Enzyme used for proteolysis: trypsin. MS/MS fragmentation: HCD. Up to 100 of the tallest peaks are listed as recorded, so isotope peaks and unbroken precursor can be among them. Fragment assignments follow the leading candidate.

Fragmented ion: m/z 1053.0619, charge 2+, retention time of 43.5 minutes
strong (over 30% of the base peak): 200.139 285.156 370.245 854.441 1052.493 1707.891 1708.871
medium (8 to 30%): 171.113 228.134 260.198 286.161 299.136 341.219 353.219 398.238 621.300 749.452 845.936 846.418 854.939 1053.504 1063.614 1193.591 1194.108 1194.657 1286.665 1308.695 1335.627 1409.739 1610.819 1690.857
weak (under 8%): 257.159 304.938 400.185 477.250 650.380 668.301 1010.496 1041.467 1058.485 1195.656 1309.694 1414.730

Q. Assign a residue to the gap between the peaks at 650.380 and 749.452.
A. The spacing of 99.072 matches valine (V), whose residue mass is 99.068.

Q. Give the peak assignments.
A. y2 +LK 260.198; y5 +NYL 650.380; y6 +V 749.452; y9 +SNL 1063.614; y10 +M 1194.657; y11 +N 1308.695; y12 +T 1409.739; y14 +SN 1610.819; y15 +P 1707.891; y15^2 854.441; b2 +IG 171.113; b3 +N 285.156; b4 +I 398.238; y15-NH3 1690.857; y15-NH3^2 845.936; a3 257.159; a4 370.245; int(NI-CO) 200.139; int(NI) 228.134; int(PSN) 299.136; int(PSNT) 400.185; b3 iso1 286.161; y15^2 iso1 854.939; y10 iso1 1195.656; y11 iso1 1309.694

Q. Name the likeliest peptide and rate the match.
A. IGNIPSNTNMSNLVNYLLK
P(correct): 0.99